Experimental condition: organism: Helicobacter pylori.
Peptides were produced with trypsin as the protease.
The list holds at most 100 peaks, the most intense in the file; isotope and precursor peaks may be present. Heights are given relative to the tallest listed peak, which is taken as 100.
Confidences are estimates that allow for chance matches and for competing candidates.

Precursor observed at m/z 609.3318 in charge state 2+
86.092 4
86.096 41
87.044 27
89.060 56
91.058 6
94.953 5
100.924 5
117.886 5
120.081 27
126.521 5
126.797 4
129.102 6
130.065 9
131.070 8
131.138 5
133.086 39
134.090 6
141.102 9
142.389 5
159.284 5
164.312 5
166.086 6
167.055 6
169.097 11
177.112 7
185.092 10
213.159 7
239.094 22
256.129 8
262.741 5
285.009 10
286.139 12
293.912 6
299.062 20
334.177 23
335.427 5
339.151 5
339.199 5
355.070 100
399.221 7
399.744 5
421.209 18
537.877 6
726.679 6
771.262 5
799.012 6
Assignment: VADLVLWSPAF, probability 80%
Observed mass: 1216.649 Da
Peak annotations:
immonium L/I: 86.096
immonium F: 120.081
y1: 166.086
int. SPA: 256.129
b3: 286.139
y3: 334.177
b4: 399.221
y4: 421.209